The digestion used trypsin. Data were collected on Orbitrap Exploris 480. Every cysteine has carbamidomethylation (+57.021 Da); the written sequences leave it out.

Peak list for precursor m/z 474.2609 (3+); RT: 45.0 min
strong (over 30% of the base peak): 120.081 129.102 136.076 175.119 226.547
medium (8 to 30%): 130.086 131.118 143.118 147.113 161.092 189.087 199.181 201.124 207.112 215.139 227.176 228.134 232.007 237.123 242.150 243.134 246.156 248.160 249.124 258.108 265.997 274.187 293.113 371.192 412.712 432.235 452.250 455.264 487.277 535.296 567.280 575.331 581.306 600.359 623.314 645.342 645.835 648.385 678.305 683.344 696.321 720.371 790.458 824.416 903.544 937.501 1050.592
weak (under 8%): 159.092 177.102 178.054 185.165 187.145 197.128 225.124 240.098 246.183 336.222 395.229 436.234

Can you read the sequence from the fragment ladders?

For the precursor at m/z 474.2609 in charge state 3+, the neutral mass is 1419.761 Da.

The y-ion series, read from the C-terminus, with a start of 19.018 (water plus a proton):
y1 147.113: +128.095 = K
y2 248.160: +101.047 = T
y3 395.229: +147.069 = F
y4 452.250: +57.021 = G
y5 567.280: +115.030 = maybe D
y6 696.321: +129.041 = E
y7 824.416: +128.095 = K
y8 937.501: +113.085 = L/I
y9 1050.592: +113.091 = L/I
Intact peptide (MH+) less the final y ion: 370.18 = a stretch of undetermined residues

b ladder as read from the N-terminus, with a proton (1.007) as the base:
b2 242.150: +241.143 = a gap consistent with L/I + Q
b3 371.192: +129.042 = E

So far the sequence reads [241.143]ELLKE[115.030]GFTK, with masses in place of the unread parts. Mass does not tell L from I, so L stands for either.

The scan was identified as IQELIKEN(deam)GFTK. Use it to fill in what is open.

IQ weighs 241.143, for the gap of 241.143.
N(deam) weighs 115.027, for the gap of 115.030.
The whole peptide comes to 1419.761 Da, against 1419.761 measured.

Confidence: very strong
Peak identities: 129.102 (y1-H2O), 120.081 (imm F), 147.113 (y1), 645.835 (y11-NH3++), 130.086 (y1-NH3), 824.416 (y7), 567.280 (y5), 696.321 (y6), 452.250 (y4), 248.160 (y2), 371.192 (b3), 937.501 (y8), 678.305 (y6-H2O), 242.150 (b2), 645.342 (y11-H2O++), 581.306 (y10-H2O++), 412.712 (y7++), 1050.592 (y9), 225.124 (b2-NH3), 395.229 (y3)